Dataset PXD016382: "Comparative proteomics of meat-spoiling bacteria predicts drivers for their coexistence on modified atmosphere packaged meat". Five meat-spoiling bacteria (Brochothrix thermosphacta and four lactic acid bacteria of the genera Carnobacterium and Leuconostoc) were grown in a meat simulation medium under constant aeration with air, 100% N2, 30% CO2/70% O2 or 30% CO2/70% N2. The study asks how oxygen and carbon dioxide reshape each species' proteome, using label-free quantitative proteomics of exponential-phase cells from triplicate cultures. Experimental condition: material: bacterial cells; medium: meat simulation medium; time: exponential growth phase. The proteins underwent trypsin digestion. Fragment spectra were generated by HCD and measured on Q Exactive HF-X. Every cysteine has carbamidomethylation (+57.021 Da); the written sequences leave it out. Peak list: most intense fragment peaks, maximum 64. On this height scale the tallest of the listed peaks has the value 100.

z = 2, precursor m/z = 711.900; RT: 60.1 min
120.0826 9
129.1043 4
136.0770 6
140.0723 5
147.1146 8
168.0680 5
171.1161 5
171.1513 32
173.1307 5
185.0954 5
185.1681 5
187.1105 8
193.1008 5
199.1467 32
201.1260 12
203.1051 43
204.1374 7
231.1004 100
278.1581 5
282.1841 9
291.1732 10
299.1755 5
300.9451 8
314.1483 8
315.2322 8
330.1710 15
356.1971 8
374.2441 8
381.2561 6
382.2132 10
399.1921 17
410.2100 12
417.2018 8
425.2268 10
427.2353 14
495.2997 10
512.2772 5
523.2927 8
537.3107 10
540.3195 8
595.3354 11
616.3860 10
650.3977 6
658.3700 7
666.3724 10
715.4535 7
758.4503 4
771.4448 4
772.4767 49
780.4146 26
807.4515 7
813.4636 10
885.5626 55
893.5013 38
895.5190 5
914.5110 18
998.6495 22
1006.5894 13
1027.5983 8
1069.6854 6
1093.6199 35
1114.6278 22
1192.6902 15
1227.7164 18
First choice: TEVSILNAGLFMK - 99%
Formula: C64H107N15O19S; Calculated monoisotopic mass: 1421.7588 Da
Peak identities: y1 147.1146 | y2 278.1581 | y3 425.2268 | y5 595.3354 | y6 666.3724 | y7 780.4146 | y8 893.5013 | y9 1006.5894 | y10 1093.6199 | y11 1192.6902 | b2 231.1004 | b3 330.1710 | b4 417.2018 | y1-H2O 129.1043 | b4-H2O 399.1921 | b5-H2O 512.2772 | a2 203.1051 | internal GL 171.1161 | internal SI-CO 173.1307 | internal VS 187.1105 | internal SI 201.1260 | internal LNA 299.1755 | internal LNAG 356.1971 | F immonium 120.0826